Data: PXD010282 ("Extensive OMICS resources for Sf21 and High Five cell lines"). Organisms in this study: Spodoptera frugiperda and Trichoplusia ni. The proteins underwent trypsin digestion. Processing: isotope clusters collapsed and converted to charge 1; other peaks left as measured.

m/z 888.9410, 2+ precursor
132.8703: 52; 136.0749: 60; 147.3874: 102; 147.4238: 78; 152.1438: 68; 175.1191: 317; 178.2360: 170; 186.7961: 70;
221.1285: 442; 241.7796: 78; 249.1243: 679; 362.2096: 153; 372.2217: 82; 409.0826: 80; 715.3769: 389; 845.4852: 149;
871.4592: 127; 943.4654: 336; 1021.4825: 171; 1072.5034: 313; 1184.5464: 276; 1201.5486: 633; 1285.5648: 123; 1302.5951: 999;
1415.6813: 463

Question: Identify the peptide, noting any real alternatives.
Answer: TFLLTEENNPTNLDR
Chance of being right: 0.99

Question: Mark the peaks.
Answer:
175.12	y1
221.13	a2
249.12	b2
362.21	b3
715.38	y6
943.47	y8
1072.50	y9
1201.55	y10
1285.56	y11-NH3
1302.60	y11
1415.68	y12

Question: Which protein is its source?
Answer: 5'-deoxynucleotidase HDDC2 (LOC118272823, A0A2H1VYV3, Spodoptera frugiperda), residues 50 to 64 (not unique: other genes encoding it, 1).

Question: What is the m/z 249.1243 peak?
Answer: The signal at m/z 249.1243 is annotated b2: the first 2 residues (TF), charge 1+.